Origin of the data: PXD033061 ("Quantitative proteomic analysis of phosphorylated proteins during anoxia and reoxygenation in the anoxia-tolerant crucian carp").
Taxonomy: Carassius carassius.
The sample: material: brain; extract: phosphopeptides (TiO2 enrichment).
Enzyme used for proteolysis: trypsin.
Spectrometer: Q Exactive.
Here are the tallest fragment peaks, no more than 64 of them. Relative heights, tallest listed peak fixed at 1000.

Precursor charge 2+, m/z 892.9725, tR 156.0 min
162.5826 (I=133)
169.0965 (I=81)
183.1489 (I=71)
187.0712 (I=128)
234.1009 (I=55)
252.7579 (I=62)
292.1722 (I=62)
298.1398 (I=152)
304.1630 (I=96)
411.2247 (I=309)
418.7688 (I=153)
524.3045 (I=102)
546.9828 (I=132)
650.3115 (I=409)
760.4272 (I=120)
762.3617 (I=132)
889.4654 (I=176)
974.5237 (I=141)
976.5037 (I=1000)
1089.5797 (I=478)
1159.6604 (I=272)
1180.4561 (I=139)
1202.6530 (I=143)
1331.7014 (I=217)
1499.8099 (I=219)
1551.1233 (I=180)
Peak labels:
  760.4272 y7
  889.4654 y8
  976.5037 y9
  1089.5797 y10
  1202.6530 y11
  1331.7014 y12
  1499.8099 y14
  187.0712 b2
  169.0965 int PA
  298.1398 int PAE
  411.2247 int PAEL
Plausible peptides:
1. DAVPAELLSEATQELAK: highly likely
Modifications: none | Elemental formula: C77H129N19O29 | Error: +5.6 ppm | Share of listed intensity explained: 59% | Backbone bonds with an ion: 8 of 16 | Source protein: Macrophage migration inhibitory factor (LOC113114018, A0A6P6QVQ4) | Residues: 13-29 | Residues whose order the peaks leave open: D1-A2, P4-A5, A11-K17